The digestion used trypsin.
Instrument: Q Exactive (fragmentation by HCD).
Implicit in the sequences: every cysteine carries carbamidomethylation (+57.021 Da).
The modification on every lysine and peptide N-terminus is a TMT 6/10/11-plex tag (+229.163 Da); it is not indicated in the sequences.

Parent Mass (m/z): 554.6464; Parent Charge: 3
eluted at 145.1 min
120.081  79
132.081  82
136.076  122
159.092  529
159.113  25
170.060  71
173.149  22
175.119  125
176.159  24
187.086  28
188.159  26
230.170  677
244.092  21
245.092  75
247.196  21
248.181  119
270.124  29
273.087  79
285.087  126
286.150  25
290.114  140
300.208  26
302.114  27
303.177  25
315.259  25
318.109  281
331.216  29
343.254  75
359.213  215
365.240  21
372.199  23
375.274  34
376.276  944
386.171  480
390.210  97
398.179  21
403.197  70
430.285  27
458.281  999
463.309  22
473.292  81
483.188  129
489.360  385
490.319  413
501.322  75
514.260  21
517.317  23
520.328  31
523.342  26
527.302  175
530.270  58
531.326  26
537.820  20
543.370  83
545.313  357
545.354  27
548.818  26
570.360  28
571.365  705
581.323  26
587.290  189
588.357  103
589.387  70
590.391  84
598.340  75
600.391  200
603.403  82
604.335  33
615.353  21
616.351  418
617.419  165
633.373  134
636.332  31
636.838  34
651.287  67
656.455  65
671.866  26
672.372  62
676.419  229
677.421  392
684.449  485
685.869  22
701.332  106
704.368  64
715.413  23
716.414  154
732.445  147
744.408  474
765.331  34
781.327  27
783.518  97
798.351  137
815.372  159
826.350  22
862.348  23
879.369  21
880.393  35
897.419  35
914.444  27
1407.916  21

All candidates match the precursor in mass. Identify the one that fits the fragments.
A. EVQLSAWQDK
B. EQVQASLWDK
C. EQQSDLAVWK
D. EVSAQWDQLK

D: EVSAQWDQLK. How many b and y ions match? 3 for A, 2 for B, 3 for C and 9 for D.

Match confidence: almost certain
Marked peaks: imm W = 159.09 | cleaved tag = 230.17 | a1+ = 331.22 | b1+ = 359.21 | y1+ = 376.28 | a2+ = 430.29 | b2+ = 458.28 | y2+ = 489.36 | a3+ = 517.32 | b3-H2O+ = 527.30 | b3+ = 545.31 | a4+ = 588.36 | b4-H2O+ = 598.34 | y3-NH3+ = 600.39 | b4+ = 616.35 | y3+ = 617.42 | y4-NH3+ = 715.41 | a5+ = 716.41 | y4+ = 732.45 | b5+ = 744.41
Further peaks fit a co-eluting peptide: IDILVNNGGM[Oxidation]SQR (3+), giving y1+ = 175.12 | y2+ = 303.18 | y3+ = 390.21 | b3+ = 571.37 | y6+ = 651.29 | b4+ = 684.45 | y7+ = 765.33 | b5+ = 783.52 | y8+ = 879.37